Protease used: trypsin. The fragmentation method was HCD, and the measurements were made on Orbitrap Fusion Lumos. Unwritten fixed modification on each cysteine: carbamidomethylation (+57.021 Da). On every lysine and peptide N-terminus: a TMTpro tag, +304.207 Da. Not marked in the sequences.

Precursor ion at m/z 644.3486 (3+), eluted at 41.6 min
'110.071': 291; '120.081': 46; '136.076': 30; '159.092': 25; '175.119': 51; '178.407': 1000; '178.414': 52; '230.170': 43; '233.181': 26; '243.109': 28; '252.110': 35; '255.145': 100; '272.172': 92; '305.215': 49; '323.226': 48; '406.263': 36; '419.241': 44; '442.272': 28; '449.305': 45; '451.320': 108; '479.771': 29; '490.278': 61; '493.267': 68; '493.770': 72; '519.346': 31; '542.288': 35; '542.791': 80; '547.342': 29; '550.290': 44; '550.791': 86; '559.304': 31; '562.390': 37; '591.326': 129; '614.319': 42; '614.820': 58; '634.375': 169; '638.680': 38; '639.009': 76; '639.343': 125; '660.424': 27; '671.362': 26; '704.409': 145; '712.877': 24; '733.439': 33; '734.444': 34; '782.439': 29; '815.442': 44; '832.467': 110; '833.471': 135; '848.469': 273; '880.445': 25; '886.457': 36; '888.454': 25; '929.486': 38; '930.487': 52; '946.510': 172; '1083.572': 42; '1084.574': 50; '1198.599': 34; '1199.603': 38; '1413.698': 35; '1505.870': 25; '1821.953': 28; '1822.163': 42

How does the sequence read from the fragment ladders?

Since the precursor at m/z 644.3486 has charge 3+, its neutral mass is 1930.024 Da.

y series, C-terminal residue first, counted from water plus a proton (19.018):
y1 175.119: +156.101 = R
y2 272.172: +97.053 = P
y3 419.241: +147.069 = F
y4 490.278: +71.037 = A
y5 591.326: +101.048 = T
y6 704.409: +113.083 = L/I
y7 832.467: +128.058 = Q
y8 946.510: +114.043 = N
y9 1083.572: +137.062 = H
y10 1198.599: +115.027 = D
How far from the last y ion to MH+? 732.43 = residues not identified by this step

b ions: N-terminus first, starting mass one proton (1.007):
b1 406.263: +405.256 = T with the terminal +304.21
b2 519.346: +113.083 = L/I
b3 634.375: +115.029 = D
b4 733.439: +99.064 = V
b5 848.469: +115.030 = D

We match the spectrum to TLDVDHNQLTAFPR, calculated mass 1930.023 Da. Telling L from I takes more than these masses.

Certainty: 0.99
Interpreted peaks: 110.071: immonium H, 120.081: immonium F, 175.119: y1+, 243.109: int. NQ, 252.110: int. HN, 255.145: y2-NH3+, 272.172: y2+, 305.215: whole tag, 406.263: b1+, 419.241: y3+, 490.278: y4+, 493.267: b6++, 493.770: b6++ iso1, 519.346: b2+, 542.288: y9++, 550.290: b7++, 591.326: y5+, 614.319: b8++, 614.820: b8++ iso1, 634.375: b3+, 638.680: p-NH3+++, 639.009: p-NH3+++ iso1, 639.343: p-NH3+++ iso2, 704.409: y6+, 712.877: b10-NH3++, 733.439: b4+, 815.442: y7-NH3+, 832.467: y7+, 848.469: b5+, 929.486: y8-NH3+, 946.510: y8+, 1083.572: y9+, 1084.574: y9+ iso1, 1198.599: y10+, 1199.603: y10+ iso1